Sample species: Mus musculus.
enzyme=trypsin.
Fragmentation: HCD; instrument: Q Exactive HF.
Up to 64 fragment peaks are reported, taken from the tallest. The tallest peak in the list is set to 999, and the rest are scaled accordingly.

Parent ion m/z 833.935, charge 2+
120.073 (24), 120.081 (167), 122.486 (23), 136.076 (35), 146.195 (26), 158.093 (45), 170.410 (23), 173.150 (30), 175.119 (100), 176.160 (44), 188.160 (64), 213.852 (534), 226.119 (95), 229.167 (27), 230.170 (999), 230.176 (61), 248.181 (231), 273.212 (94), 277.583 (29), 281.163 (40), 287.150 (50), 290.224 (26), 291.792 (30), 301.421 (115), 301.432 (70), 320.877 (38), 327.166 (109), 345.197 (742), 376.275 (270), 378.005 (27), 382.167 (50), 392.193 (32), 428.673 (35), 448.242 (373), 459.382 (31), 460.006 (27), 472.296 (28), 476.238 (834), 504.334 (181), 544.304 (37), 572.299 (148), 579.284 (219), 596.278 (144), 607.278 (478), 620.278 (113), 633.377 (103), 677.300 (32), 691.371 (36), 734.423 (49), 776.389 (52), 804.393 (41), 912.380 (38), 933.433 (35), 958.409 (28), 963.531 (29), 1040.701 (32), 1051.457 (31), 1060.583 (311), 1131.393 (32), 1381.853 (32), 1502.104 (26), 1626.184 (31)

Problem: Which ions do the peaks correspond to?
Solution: 230.170 [tag ion], 476.238 [b_2+], 345.197 [b_1+], 607.278 [b_3+], 448.242 [a_2+], 1060.583 [y_7+], 376.275 [y_1+], 579.284 [a_3+], 504.334 [y_2+], 327.166 [int(PQT)], 633.377 [y_3+], 226.119 [int(PQ)], 734.423 [y_4+], 933.433 [b_6+], 963.531 [y_6+]

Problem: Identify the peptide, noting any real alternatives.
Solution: [+229.1629]-DMMPQTTEQK[+229.1629], probability 99%

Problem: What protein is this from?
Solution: Synergin gamma (Synrg, Q5SV85), residues 961 to 970.